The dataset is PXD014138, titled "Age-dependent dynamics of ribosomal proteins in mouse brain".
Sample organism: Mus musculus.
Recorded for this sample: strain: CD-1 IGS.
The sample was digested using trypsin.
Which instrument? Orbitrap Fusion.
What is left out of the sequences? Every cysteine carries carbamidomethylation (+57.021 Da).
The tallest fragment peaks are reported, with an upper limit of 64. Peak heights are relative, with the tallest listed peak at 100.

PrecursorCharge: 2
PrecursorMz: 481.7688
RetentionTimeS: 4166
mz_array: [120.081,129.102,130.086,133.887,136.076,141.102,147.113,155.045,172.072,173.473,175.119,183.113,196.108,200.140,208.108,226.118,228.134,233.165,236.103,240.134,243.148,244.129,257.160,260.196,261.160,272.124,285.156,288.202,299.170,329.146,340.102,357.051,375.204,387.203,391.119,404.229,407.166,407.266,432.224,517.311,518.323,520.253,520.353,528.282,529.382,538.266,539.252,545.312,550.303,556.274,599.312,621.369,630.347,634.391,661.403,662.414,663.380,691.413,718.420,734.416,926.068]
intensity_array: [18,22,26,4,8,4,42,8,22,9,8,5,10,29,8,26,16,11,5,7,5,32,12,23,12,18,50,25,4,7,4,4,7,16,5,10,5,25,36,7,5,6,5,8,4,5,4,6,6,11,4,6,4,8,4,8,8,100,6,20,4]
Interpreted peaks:
y1 147.113
y2 260.196
y3 407.266
y4 520.353
y5 634.391
y6 691.413
b2 272.124
b3 329.146
b5 556.274
y1-H2O 129.102
y1-NH3 130.086
b5-H2O 538.266
b5-NH3 539.252
a2 244.129
a5 528.282
internal-GNI 285.156
internal-NIF 375.204
internal-GNIF 432.224
imm. F 120.081
Ranking:
#1 [Acetyl]-QTGNIFLK (0.99)
Mods: acetylation on the N-terminus | Formula: C44H71N11O13 | Backbone bonds with an ion: 6 of 7 | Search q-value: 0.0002 | Precursor neutral mass: 961.523 Da | Residues the ladder does not order: Q1-T2